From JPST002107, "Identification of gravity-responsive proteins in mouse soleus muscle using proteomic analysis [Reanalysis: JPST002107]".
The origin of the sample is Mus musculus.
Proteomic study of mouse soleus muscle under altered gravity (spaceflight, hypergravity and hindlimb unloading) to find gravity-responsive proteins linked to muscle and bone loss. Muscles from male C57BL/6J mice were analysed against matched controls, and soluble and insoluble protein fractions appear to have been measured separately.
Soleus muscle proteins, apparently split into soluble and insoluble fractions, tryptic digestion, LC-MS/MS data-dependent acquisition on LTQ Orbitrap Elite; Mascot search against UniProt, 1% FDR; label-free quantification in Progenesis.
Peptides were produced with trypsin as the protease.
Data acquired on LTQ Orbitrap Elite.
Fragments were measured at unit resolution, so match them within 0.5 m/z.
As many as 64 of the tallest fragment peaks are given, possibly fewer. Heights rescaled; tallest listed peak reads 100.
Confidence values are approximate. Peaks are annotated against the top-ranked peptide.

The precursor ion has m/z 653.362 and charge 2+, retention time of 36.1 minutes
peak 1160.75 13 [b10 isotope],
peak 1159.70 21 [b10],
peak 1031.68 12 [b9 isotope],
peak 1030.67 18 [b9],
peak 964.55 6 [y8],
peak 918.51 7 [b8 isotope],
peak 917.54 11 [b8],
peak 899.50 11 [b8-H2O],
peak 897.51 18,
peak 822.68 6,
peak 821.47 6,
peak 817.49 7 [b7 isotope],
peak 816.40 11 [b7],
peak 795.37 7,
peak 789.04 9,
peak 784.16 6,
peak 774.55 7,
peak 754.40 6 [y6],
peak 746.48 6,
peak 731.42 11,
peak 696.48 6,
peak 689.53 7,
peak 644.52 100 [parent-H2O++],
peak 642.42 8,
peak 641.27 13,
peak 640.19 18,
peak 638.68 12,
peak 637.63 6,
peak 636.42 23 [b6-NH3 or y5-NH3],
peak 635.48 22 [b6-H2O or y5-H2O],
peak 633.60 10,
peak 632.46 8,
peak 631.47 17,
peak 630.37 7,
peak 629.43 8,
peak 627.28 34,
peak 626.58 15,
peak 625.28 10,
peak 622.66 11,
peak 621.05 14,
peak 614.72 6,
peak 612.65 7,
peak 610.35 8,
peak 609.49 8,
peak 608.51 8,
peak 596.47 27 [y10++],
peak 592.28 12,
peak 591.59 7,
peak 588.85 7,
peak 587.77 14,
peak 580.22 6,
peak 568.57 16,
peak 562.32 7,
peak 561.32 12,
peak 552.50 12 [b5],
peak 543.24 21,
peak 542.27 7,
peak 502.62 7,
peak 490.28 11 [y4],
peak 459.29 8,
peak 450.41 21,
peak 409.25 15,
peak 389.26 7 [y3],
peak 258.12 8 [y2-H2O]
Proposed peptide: [Carbamidomethyl]-GRAPLTYTLEK - 0.55